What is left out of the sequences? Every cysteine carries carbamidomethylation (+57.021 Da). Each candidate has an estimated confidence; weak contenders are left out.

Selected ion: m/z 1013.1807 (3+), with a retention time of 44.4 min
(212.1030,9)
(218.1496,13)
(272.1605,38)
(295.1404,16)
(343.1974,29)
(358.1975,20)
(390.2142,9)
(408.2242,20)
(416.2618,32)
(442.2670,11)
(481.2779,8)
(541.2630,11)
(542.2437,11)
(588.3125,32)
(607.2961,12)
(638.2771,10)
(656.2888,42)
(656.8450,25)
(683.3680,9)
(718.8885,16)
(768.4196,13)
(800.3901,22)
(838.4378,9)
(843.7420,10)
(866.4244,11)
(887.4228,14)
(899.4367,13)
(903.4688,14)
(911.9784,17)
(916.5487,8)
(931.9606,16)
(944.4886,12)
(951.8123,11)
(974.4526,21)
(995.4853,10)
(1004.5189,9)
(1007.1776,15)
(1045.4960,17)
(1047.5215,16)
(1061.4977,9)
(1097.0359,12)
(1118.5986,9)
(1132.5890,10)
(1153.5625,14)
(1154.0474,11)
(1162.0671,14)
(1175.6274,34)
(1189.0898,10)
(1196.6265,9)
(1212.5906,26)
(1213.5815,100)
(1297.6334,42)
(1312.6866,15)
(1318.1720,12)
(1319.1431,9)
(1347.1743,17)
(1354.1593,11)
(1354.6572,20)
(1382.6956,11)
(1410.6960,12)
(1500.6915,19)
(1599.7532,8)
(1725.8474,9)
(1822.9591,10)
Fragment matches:
  272.1605 b3
  1175.6274 y13
  588.3125 y13++
  343.1974 internal SAAL
  656.8450 y14++
  1354.6572 b28++ isotope
  358.1975 y8-NH3++
  931.9606 b18++
  1047.5215 y21++
  1312.6866 y14
  1007.1776 parent-H2O+++
  1153.5625 b23++
  218.1496 y2
  1097.0359 b22++
  1318.1720 y27++
  944.4886 b10
  1410.6960 b14
  1354.1593 b28++
  951.8123 y29+++
  995.4853 b20-NH3++
  1189.0898 b24++
  1132.5890 y23++
  1196.6265 y24++
  1725.8474 b17
  1061.4977 b21++
  1118.5986 y12
  916.5487 y10
Candidate sequences:
1) ALSMGADKAVHLTDDSLHGSDALATSAALAK (0.99)
Monoisotopic mass: 3036.5186 Da
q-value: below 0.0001
Stretches of unproven order: A1-L2, G5-D7, A9-V10, H11-D14, D15-L17, S20-D21, T25-A28, A30-K31

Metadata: The sample analysed here came from Frankia alni ACN14a. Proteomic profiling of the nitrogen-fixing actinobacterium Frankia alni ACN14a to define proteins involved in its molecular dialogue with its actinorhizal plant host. Experimental condition: strain: ACN14a. For digestion, trypsin was used. Mass spectrometer: Q Exactive.